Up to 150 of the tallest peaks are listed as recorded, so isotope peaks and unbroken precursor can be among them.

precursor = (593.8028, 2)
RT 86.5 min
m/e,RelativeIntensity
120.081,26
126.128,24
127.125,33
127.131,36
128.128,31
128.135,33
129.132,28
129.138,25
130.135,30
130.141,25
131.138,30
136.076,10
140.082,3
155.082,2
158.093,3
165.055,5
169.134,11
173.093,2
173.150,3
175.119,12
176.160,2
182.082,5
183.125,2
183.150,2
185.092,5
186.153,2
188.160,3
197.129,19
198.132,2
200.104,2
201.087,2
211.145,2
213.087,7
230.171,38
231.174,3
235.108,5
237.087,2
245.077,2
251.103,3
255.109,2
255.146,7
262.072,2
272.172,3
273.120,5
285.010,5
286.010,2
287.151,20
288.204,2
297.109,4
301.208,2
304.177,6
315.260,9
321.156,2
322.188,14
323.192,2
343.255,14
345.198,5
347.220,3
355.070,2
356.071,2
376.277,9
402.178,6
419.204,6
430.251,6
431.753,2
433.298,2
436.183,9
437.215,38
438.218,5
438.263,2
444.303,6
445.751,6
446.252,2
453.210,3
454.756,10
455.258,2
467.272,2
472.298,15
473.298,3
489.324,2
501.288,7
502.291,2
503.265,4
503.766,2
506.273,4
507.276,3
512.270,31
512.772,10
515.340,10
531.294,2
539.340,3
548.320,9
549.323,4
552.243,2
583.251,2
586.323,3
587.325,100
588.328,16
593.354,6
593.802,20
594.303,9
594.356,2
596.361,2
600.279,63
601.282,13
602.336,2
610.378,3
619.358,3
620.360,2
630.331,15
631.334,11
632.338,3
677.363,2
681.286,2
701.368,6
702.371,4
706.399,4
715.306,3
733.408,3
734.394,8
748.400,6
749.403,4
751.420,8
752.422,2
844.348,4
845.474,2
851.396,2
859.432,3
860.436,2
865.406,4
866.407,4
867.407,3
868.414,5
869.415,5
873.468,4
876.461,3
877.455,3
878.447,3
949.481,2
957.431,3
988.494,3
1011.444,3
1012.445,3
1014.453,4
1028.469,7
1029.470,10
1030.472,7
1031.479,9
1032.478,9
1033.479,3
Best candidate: [TMT6plex]-LEDFRDY
Certainty: 0.99
Modifications: a TMT 6/10/11-plex tag on the N-terminus; Formula: C51[13C]4H80N11[15N]O17; Monoisotopic mass: 1185.5869 Da; Precursor error: +3.5 ppm; Explained intensity: 56%; Bond coverage: 6 of 6; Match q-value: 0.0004; Neutral mass: 1185.591 Da; Termini: one end was not made by the enzyme; Stretches of unproven order: none
Fragment assignments:
120.081  imm(F)
126.128  reporter
127.125  reporter
127.131  reporter
128.128  reporter
128.135  reporter
129.132  reporter
129.138  reporter
130.135  reporter
130.141  reporter
131.138  reporter
136.076  imm(Y)
182.082  y1
230.171  whole tag
231.174  whole tag 13C
297.109  y2
315.260  a1
343.255  b1
419.204  internal DFR
436.183  y3-NH3
444.303  a2
445.751  b5++
446.252  b5++ 13C
453.210  y3
472.298  b2
473.298  b2 13C
503.265  b6++
503.766  b6++ 13C
583.251  y4-NH3
587.325  b3
588.328  b3 13C
593.802  precursor++
594.303  precursor++ 13C
600.279  y4
601.282  y4 13C
706.399  a4
715.306  y5
734.394  b4
844.348  y6
873.468  b5-NH3
988.494  b6-NH3

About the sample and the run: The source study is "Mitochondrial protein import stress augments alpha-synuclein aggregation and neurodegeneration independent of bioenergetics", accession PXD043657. Organism of origin: Mus musculus. Conditions of this sample: material: spinal cord, Triton X-100 insoluble fraction; extract: 0.5% Triton X-100 insoluble fraction. Proteins were cut into peptides with trypsin. MS/MS acquired on Orbitrap Fusion Lumos.